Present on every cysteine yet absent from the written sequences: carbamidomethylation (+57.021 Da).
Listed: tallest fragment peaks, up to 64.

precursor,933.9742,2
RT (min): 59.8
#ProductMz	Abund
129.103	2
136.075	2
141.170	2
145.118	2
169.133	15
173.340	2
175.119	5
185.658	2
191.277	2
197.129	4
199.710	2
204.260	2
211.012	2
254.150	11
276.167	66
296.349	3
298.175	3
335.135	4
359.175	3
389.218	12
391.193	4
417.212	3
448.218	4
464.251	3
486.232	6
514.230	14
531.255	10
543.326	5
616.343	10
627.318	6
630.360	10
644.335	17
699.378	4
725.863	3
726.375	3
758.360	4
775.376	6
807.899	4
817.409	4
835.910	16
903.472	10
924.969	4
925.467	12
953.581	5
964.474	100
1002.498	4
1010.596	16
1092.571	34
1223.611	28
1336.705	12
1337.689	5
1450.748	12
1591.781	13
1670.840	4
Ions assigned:
m/z 175.119: y1
m/z 276.167: y2
m/z 391.193: y3
m/z 964.474: y8
m/z 1092.571: y9
m/z 1223.611: y10
m/z 1336.705: y11
m/z 1450.748: y12
m/z 725.863: y12 2+
m/z 1670.840: y14
m/z 835.910: y14 2+
m/z 197.129: b2
m/z 254.150: b3
m/z 417.212: b4
m/z 531.255: b5
m/z 644.335: b6
m/z 775.376: b7
m/z 903.472: b8
m/z 1591.781: b14
m/z 514.230: b5-NH3
m/z 627.318: b6-NH3
m/z 758.360: b7-NH3
m/z 169.133: a2
m/z 389.218: a4
m/z 616.343: a6
m/z 924.969: prec-H2O 2+
m/z 925.467: prec-NH3 2+
m/z 335.135: int(GYN)
m/z 359.175: int(NLM)
m/z 448.218: int(GYNL)
m/z 136.075: imm(Y)
Peptide call: PVGYNLMKPFLSEDTR, 99%
Mods: none
Chemical formula: C84H131N21O25S
Theoretical neutral mass: 1865.9346 Da
Mass error: -0.4 ppm
Bonds covered: 10 of 15
Protein: SEC14-like protein 3 (SEC14L3, Q9UDX4)
Protein positions: 199-214
Observed mass: 1865.934 Da

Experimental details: Species sampled: Homo sapiens. Note that fragmentation was by HCD.